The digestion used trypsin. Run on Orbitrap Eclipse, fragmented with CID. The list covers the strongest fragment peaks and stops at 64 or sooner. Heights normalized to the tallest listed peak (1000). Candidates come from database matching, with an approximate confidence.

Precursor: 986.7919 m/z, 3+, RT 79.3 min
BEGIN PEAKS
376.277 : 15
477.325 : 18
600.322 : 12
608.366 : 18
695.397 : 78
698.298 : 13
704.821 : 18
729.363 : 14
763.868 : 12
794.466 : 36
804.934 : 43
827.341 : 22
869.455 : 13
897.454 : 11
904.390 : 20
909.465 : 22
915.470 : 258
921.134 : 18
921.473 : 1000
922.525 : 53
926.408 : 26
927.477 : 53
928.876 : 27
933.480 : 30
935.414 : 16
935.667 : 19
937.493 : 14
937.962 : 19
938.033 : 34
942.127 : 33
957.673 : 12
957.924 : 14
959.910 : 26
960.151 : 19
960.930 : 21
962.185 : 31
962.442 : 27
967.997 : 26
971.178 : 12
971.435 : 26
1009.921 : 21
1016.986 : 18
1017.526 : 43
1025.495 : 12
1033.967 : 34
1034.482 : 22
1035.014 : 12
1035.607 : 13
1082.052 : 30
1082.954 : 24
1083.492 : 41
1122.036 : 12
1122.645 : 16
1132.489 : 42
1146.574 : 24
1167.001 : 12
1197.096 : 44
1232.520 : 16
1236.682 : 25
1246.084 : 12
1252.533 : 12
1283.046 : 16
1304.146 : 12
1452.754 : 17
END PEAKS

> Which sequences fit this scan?
#1 (tmt)-AS(ph)TEEVS(ph)QERSENSIQVSMTK(tmt) - 0.95

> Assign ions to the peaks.
| m/z | ion |
|---|---|
| 376.277 | y1+ +K(tmt) |
| 477.325 | y2+ +T |
| 608.366 | y3+ +M |
| 695.397 | y4+ +S |
| 794.466 | y5+ +V |
| 922.525 | y6+ +Q |
| 1035.607 | y7+ +I |
| 1122.645 | y8+ +S |
| 1236.682 | y9+ +N |
| 1452.754 | y11+ +SE |
| 804.934 | y12++ +R |
| 869.455 | y13++ +E |
| 933.480 | y14++ +Q |
| 1016.986 | y15++ +S(ph) |
| 1246.084 | y19++ |
| 698.298 | b4+ |
| 827.341 | b5+ +E |
| 926.408 | b6+ +V |
| 1082.954 | b16++ |
| 1132.489 | b17++ +V |
| 967.997 | y15-H3PO4++ |
| 1017.526 | y16-H3PO4++ |
| 1082.052 | y17-H3PO4++ |
| 1122.036 | y17-H2O++ |
| 1146.574 | y18-H3PO4++ |
| 1197.096 | y19-H3PO4++ |
| 600.322 | b4-H3PO4+ |
| 729.363 | b5-H3PO4+ |
| 1252.533 | b9-H3PO4+ |
| 704.821 | b10-H3PO4++ |
| 1009.921 | b15-H2O++ |
| 1033.967 | b16-H3PO4++ |
| 1083.492 | b17-H3PO4++ |
| 1167.001 | b18-H2O++ |
| 1232.520 | b19-H2O++ |
| 1283.046 | b20-H2O++ |

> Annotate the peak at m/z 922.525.
The ion at m/z 922.525 is y6+, corresponding to the last 6 residues (QVSMTK), charge 1+.

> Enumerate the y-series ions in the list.
y1, y2, y3, y4, y5, y6, y7, y8, y9, y11, y12, y13, y14, y15 and y19.

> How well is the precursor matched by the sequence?
The calculated m/z comes out at 986.7905, for an error of +1.4 ppm.